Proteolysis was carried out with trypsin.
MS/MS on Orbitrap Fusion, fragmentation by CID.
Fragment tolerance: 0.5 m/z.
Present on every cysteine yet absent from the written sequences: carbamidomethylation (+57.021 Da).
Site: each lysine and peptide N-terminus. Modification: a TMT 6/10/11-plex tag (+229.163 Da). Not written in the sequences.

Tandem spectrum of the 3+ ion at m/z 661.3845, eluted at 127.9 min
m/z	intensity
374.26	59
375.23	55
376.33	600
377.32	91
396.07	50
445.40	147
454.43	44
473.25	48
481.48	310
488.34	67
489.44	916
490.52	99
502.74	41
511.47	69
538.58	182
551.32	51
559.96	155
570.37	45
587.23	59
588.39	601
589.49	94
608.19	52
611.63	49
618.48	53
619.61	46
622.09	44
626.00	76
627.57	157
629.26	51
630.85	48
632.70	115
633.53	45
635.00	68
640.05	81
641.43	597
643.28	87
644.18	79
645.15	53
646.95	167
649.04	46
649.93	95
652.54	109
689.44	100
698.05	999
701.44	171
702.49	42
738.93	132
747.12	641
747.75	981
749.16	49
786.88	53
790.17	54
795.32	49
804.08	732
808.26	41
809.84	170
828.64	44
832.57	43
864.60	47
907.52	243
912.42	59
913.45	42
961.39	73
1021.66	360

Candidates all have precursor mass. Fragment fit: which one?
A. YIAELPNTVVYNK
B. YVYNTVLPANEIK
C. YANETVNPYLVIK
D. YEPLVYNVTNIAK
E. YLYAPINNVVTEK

C - YANETVNPYLVIK. In terms of matched b and y ions, the counts are 4 for A, 4 for B, 12 for C, 5 for D and 5 for E.

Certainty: secure
Fragment annotation: 698.05 -> b10(2+), 747.75 -> b11(2+), 489.44 -> y2, 804.08 -> b12(2+), 588.39 -> y3, 376.33 -> y1, 641.43 -> b9(2+), 1021.66 -> b7, 481.48 -> y6(2+), 907.52 -> b6, 538.58 -> y7(2+), 701.44 -> y4, 559.96 -> b8(2+), 445.40 -> b6-H2O(2+), 490.52 -> y2 M+1, 589.49 -> y3 M+1, 377.32 -> y1 M+1, 864.60 -> y5, 702.49 -> y4 M+1